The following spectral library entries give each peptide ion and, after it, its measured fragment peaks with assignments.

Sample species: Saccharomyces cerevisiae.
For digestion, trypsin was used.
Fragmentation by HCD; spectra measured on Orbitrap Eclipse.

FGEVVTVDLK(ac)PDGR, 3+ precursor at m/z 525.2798
BEGIN PEAKS
[136.076 44]
[143.118 11] (imm. K(ac))
[173.093 5]
[173.129 11]
[175.120 30] (y1)
[181.565 20]
[183.114 9]
[201.124 100]
[205.100 6] (b2)
[221.129 7]
[222.615 5] (y4²⁺)
[229.119 26]
[232.141 20] (y2)
[233.096 6]
[237.124 11]
[245.000 6]
[254.151 4]
[255.020 7]
[265.119 6]
[284.011 6]
[293.115 6]
[300.157 8]
[328.199 7]
[334.142 6] (b3)
[345.226 14]
[383.194 9]
[401.205 7]
[416.263 69]
[433.210 5] (b4)
[443.208 5]
[444.222 47] (y4)
[453.977 5]
[454.979 6]
[461.219 15]
[465.957 6]
[478.973 16]
[496.995 13]
[515.331 31]
[516.335 31]
[551.779 5]
[602.302 9]
[614.327 8] (y5)
[617.284 5]
[621.337 6]
[633.301 6]
[644.374 31]
[645.377 42]
[718.396 5]
[727.410 6] (y6)
[755.405 4]
[756.410 7]
[773.417 19]
[774.419 26]
[781.362 4]
[824.438 11]
[842.441 11] (y7)
[936.482 7]
[937.484 15]
[938.486 15]
[955.480 10]
[1037.523 6]
[1038.531 10]
[1039.534 15]
[1171.570 4]
END PEAKS
Assignment confidence: 99%

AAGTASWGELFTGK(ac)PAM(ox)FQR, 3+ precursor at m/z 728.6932
BEGIN PEAKS
[159.077 2] (int GT)
[159.092 3] (imm. W)
[175.119 7] (y1)
[181.567 14]
[212.104 3]
[228.135 4] (int GK(ac))
[233.165 2]
[283.142 4] (b4-H2O)
[300.157 4] (int GEL)
[301.153 3] (b4)
[303.179 3] (y2)
[311.172 2] (int TGK(ac)-H2O)
[329.183 5] (int TGK(ac))
[351.191 4] (y6-CH4SO²⁺)
[354.179 4] (b5-H2O)
[373.151 2] (int WGE)
[383.190 23] (y6²⁺)
[423.200 3]
[441.211 3] (b6-H2O)
[450.247 5] (y3)
[468.243 3] (y7²⁺)
[533.285 4] (y4-CH4SO)
[552.814 2]
[590.330 3]
[597.282 5] (y4)
[604.321 5] (y5-CH4SO)
[609.279 2]
[627.290 4] (b7-H2O)
[668.321 7] (y5)
[674.349 4]
[682.889 3]
[684.351 2]
[701.375 60] (y6-CH4SO)
[748.351 2] (y6-NH3)
[752.396 2]
[765.373 100] (y6)
[779.371 5]
[790.443 2]
[813.353 5] (b9-H2O)
[814.442 4]
[831.365 6] (b9)
[849.420 3]
[871.480 2] (y7-CH4SO)
[878.439 10]
[897.471 2]
[926.438 6] (b10-H2O)
[928.502 9] (y8-CH4SO)
[930.485 3]
[935.479 5] (y7)
[944.450 8] (b10)
[961.505 5]
[991.522 3]
[992.502 15] (y8)
[1023.546 3]
[1029.547 8] (y9-CH4SO)
[1073.507 3] (b11-H2O)
[1091.516 3] (b11)
[1093.549 11] (y9)
[1176.623 3] (y10-CH4SO)
[1192.559 3] (b12)
[1231.581 2] (b13-H2O)
[1240.620 5] (y10)
[1249.604 2]
[1266.615 6]
END PEAKS
Assignment confidence: 99%

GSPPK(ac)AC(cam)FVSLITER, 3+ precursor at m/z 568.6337
BEGIN PEAKS
[173.129 8]
[175.120 29] (y1)
[181.560 14]
[181.570 26]
[183.150 11]
[199.181 7]
[202.083 16]
[211.145 7]
[272.173 8]
[284.011 10]
[284.198 8]
[286.141 10]
[308.173 29]
[331.188 28]
[332.110 7]
[365.219 7] (int PPK(ac))
[396.718 6]
[405.211 27] (y3)
[407.241 20]
[413.240 8]
[436.257 7] (int PPK(ac)A)
[451.231 21]
[454.974 8]
[458.226 7]
[465.959 7]
[478.972 10]
[479.957 7]
[494.273 6]
[496.990 9]
[502.300 17]
[504.781 15]
[505.251 9]
[507.975 7]
[509.991 7]
[518.295 41] (y4)
[526.324 10]
[541.345 6]
[564.315 18]
[592.321 15]
[596.288 21] (int PPK(ac)AC(cam))
[606.300 12]
[615.386 7]
[631.380 20] (y5)
[639.409 9]
[661.368 100]
[696.250 9]
[710.445 7]
[712.436 31]
[718.410 86] (y6)
[739.390 36]
[740.342 7] (b7)
[743.356 23] (int PPK(ac)AC(cam)F)
[752.394 6]
[762.415 21]
[780.415 11] (y13²⁺)
[795.317 6]
[817.479 16] (y7)
[826.481 10]
[837.446 7]
[852.473 16]
[887.410 12] (b8)
[891.474 13]
[909.483 10]
[964.547 7] (y8)
END PEAKS
Assignment confidence: 98%

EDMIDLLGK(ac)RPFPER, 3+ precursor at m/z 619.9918
BEGIN PEAKS
[173.129 2]
[175.119 11] (y1)
[181.061 4]
[181.564 13]
[199.072 5]
[201.124 4] (int ID-CO)
[217.083 3] (a2)
[217.138 4]
[227.067 6] (b2-H2O)
[229.119 3] (int ID)
[245.077 13] (b2)
[268.166 2]
[282.109 2]
[288.204 3]
[290.188 3]
[314.712 3]
[318.182 2]
[321.132 7]
[358.108 5] (b3-H2O)
[359.241 4]
[360.159 3] (int DMI)
[367.235 2]
[376.118 5] (b3)
[384.189 2] (y3-NH3)
[401.218 3] (y3)
[431.265 2]
[443.197 4]
[471.192 4] (b4-H2O)
[475.233 6]
[485.219 3]
[502.304 3]
[503.228 15]
[504.279 3]
[514.786 22] (y8²⁺)
[521.239 18]
[529.346 7]
[549.234 100]
[566.231 4]
[567.243 5]
[571.328 22] (y9²⁺)
[573.273 2]
[575.316 11]
[586.219 6] (b5-H2O)
[588.352 2]
[627.870 32] (y10²⁺)
[628.417 10]
[645.336 7] (y5)
[646.350 12]
[676.377 3] (y11-H2O²⁺)
[685.384 80] (y11²⁺)
[741.429 2]
[741.499 3]
[741.926 31] (y12²⁺)
[759.440 3]
[807.446 20] (y13²⁺)
[816.457 5]
[864.960 7] (y14²⁺)
[913.550 3]
[931.488 3]
[988.507 10]
[1011.536 4] (y8-NH3)
[1061.596 3]
[1101.593 3]
[1195.639 2]
END PEAKS
Assignment confidence: 99%

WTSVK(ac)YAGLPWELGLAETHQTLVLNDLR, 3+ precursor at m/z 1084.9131
BEGIN PEAKS
[159.092 10] (imm. W)
[175.119 9] (y1)
[181.567 100]
[254.151 7]
[270.146 4]
[271.108 4]
[284.141 11]
[288.135 6] (b2)
[288.204 29] (y2)
[292.130 6] (int YAG)
[294.953 45]
[306.183 7]
[339.146 5]
[339.204 6] (int AGLP)
[357.157 15] (b3-H2O)
[357.214 10] (int SVK(ac))
[363.099 4]
[405.215 6] (int K(ac)YA)
[413.183 21] (int PWE)
[446.239 6]
[456.227 5] (b4-H2O)
[458.266 5] (int TSVK(ac))
[517.922 7]
[526.268 6] (int LPWE)
[575.322 5]
[626.331 8] (b5-H2O)
[630.357 13] (y5)
[650.421 4]
[677.854 4]
[697.372 4]
[703.850 4]
[729.423 5] (y6)
[730.428 5]
[790.400 4]
[897.499 7]
[943.561 18] (y8)
[962.024 4]
[972.548 9]
[973.555 9]
[1054.576 5] (y18²⁺)
[1055.054 6]
[1071.616 13] (y9)
[1086.541 6]
[1094.580 8] (y19-NH3²⁺)
[1103.086 26] (y19²⁺)
[1103.588 38] (y19²⁺ iso1)
[1134.560 6]
[1160.132 6]
[1188.135 5] (y21²⁺)
[1188.644 11] (y21²⁺ iso1)
[1208.677 12] (y10)
[1223.663 7] (y22²⁺)
[1305.697 5]
[1309.727 12] (y11)
[1310.728 14] (y11 iso1)
[1390.734 6]
[1438.758 12] (y12)
[1509.808 19] (y13)
[1622.905 5] (y14)
[1623.891 7]
[1679.909 22] (y15)
[1792.996 11] (y16)
[1922.030 7] (y17)
[1924.052 4]
END PEAKS
Assignment confidence: 99%